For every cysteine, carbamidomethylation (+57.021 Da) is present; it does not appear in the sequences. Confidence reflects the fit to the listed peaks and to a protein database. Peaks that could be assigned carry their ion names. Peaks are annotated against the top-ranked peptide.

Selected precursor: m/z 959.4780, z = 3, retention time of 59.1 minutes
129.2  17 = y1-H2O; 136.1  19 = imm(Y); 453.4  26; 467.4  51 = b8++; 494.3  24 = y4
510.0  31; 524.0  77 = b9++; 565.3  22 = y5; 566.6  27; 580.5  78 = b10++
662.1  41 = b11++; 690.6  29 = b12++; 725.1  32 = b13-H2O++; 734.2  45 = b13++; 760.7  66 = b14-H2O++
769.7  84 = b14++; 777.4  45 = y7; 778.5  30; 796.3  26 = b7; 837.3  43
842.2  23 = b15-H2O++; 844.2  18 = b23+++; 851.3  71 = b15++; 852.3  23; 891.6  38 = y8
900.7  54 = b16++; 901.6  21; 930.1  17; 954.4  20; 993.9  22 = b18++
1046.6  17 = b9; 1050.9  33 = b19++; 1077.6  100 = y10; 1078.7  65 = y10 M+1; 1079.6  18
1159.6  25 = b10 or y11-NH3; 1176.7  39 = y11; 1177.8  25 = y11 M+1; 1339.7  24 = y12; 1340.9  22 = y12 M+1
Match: KSVTENHHLIYGSAYVGENPDAFISK
Est. probability: 50%
Also possible: KSVTENHHLIYGSAYVGENPDAFLSK, probability 50%
I/L variants: identical fragment masses.
Observed mass: 2875.412 Da

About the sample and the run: Biological source: Toxoplasma gondii. Digestion was done with trypsin. What were the spectra measured on? Orbitrap Eclipse. Expect fragment mass errors of up to 0.5 m/z.